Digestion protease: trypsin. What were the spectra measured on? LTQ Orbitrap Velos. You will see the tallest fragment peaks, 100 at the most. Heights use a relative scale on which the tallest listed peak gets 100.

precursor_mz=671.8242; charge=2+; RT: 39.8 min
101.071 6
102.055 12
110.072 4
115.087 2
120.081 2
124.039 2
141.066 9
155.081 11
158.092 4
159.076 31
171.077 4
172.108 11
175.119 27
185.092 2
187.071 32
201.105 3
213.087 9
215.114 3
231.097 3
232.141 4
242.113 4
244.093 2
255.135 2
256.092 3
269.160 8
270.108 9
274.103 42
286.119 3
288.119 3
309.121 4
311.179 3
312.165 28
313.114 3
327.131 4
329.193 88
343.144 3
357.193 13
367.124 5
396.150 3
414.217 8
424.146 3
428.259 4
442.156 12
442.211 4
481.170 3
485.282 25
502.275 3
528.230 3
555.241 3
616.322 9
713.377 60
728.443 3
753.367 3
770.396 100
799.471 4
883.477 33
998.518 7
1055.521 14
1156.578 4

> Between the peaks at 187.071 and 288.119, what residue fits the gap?
The residue mass of threonine (T) is 101.048, which matches the gap of 101.048.

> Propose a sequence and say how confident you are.
GETGDLGPMGVPGR, 99%

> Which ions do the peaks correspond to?
102.055	E immonium
155.081	internal GP
158.092	y1-NH3
159.076	a2
175.119	y1
187.071	b2
213.087	internal ET-H2O
215.114	y2-NH3
231.097	internal ET
232.141	y2
256.092	internal TGD-H2O
270.108	b3-H2O
274.103	internal TGD
288.119	b3
312.165	y3-NH3
327.131	b4-H2O
329.193	y3
343.144	internal GPMG
357.193	y7(2+)
428.259	y4
442.156	b5-H2O
485.282	y5
555.241	b6-H2O
616.322	y6
713.377	y7
753.367	y8-NH3
770.396	y8
883.477	y9
1055.521	y11
1156.578	y12

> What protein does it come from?
Collagen alpha-3(VI) chain (COL6A3, P12111), residues 2171 to 2184.